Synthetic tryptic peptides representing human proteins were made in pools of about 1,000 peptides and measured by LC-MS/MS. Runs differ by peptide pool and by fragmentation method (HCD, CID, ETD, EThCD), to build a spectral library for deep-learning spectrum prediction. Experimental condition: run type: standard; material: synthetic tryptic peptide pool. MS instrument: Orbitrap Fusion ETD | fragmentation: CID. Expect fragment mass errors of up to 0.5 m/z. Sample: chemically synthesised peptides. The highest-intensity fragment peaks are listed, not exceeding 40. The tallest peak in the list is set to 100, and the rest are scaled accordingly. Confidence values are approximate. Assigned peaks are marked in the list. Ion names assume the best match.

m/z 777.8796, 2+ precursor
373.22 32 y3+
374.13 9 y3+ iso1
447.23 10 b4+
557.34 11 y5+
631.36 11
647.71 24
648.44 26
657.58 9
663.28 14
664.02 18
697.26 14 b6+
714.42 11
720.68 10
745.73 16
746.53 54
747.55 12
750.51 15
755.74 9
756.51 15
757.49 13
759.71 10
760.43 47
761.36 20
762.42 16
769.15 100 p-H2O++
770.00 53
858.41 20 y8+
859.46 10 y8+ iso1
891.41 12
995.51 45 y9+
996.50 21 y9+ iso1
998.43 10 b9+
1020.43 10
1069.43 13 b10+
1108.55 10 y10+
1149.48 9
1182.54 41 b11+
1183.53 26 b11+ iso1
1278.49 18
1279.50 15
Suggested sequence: MEADIHTAEALPEK
Confidence: 0.99
Modified residues: none | Calculated monoisotopic mass: 1553.7396 Da | Mass error: +3.3 ppm | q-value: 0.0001 | Measured neutral mass: 1553.745 Da | Order not shown by the fragments: M1-D4, T7-E9, P12-K14